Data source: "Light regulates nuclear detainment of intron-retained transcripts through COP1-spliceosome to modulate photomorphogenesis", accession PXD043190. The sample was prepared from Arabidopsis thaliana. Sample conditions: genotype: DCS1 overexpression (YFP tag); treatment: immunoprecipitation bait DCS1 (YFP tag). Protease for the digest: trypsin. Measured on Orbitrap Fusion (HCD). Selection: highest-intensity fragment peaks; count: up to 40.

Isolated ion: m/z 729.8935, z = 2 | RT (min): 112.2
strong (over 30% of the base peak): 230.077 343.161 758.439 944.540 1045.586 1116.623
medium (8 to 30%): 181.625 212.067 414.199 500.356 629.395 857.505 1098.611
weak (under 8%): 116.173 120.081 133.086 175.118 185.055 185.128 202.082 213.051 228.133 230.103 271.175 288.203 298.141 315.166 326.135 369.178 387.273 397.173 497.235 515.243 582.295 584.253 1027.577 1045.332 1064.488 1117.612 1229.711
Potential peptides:
* DNLATSVEELVLR [0.99]
Elemental formula: C62H107N17O23; Mass error: -0.1 ppm; Protein match: Protein translocase subunit SECA1, chloroplastic (SECA1, Q9SYI0); Species: Arabidopsis thaliana; Measured neutral mass: 1457.772 Da; Stretches of unproven order: D1-N2
Peak annotations: 175.118 -> y1 | 185.128 -> int LA | 202.082 -> a2 | 212.067 -> b2-H2O | 213.051 -> b2-NH3 | 228.133 -> int NL | 230.077 -> b2 | 271.175 -> y2-NH3 | 288.203 -> y2 | 315.166 -> a3 | 326.135 -> b3-NH3 | 343.161 -> b3 | 387.273 -> y3 | 397.173 -> b4-NH3 | 414.199 -> b4 | 497.235 -> b5-H2O | 500.356 -> y4 | 515.243 -> b5 | 629.395 -> y5 | 758.439 -> y6 | 857.505 -> y7 | 944.540 -> y8 | 1027.577 -> y9-H2O | 1045.586 -> y9 | 1098.611 -> y10-H2O | 1116.623 -> y10 | 1229.711 -> y11